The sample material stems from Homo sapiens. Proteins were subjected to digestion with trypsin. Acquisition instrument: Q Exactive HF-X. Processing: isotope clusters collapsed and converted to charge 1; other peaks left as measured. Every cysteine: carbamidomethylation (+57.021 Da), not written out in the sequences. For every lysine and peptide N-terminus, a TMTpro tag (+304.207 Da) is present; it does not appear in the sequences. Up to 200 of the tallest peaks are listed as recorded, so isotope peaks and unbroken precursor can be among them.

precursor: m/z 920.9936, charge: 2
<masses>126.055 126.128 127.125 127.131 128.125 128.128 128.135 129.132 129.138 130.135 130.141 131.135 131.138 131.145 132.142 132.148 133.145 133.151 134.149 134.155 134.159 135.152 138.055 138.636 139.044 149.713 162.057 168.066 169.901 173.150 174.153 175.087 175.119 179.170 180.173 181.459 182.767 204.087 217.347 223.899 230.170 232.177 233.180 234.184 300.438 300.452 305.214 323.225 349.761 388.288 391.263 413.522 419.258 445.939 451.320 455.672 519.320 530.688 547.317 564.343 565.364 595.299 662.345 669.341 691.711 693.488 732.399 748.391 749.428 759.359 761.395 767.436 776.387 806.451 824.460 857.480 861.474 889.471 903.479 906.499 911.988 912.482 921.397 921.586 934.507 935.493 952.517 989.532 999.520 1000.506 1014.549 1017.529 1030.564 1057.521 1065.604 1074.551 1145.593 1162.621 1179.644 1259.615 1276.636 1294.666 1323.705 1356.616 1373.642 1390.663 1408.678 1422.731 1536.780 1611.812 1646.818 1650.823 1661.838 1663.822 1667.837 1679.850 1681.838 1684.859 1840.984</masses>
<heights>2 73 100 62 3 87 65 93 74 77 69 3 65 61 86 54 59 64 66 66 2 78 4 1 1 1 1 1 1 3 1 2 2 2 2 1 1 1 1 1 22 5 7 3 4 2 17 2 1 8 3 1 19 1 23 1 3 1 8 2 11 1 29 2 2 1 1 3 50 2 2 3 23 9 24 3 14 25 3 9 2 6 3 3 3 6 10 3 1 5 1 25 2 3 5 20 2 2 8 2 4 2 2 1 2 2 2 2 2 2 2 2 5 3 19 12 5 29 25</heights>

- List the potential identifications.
  NQDNLQGW(ox)NK - 90%

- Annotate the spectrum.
  126.128 -> reporter ion | 127.125 -> reporter ion | 127.131 -> reporter ion | 128.125 -> reporter ion | 128.128 -> reporter ion | 128.135 -> reporter ion | 129.132 -> reporter ion | 129.138 -> reporter ion | 130.135 -> reporter ion | 130.141 -> reporter ion | 131.135 -> reporter ion | 131.138 -> reporter ion | 131.145 -> reporter ion | 132.142 -> reporter ion | 132.148 -> reporter ion | 133.145 -> reporter ion | 133.151 -> reporter ion | 134.149 -> reporter ion | 134.155 -> reporter ion | 134.159 -> reporter ion | 135.152 -> reporter ion | 305.214 -> tag ion | 391.263 -> a1 | 419.258 -> b1 | 451.320 -> y1 | 519.320 -> a2 | 547.317 -> b2 | 565.364 -> y2 | 662.345 -> b3 | 748.391 -> a4 | 749.428 -> y3-H2O | 759.359 -> b4-NH3 | 767.436 -> y3 | 776.387 -> b4 | 806.451 -> y4-H2O | 824.460 -> y4 | 861.474 -> a5 | 889.471 -> b5 | 911.988 -> precursor-H2O^2 | 912.482 -> precursor-NH3^2 | 935.493 -> y5-NH3 | 952.517 -> y5 | 989.532 -> a6 | 999.520 -> b6-H2O | 1000.506 -> b6-NH3 | 1017.529 -> b6 | 1057.521 -> b7-NH3 | 1065.604 -> y6 | 1074.551 -> b7 | 1162.621 -> y7-NH3 | 1179.644 -> y7 | 1276.636 -> b8 | 1294.666 -> y8 | 1373.642 -> b9-NH3 | 1390.663 -> b9 | 1422.731 -> y9 | 1840.984 -> precursor

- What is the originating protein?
  UMP-CMP kinase (CMPK1, P30085), residues 97 to 106.

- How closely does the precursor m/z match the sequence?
  Against the calculated m/z of 920.9935, the error is +0.1 ppm.

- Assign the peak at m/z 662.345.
  m/z 662.345 corresponds to b3, i.e. the first 3 residues (NQD), charge 1+.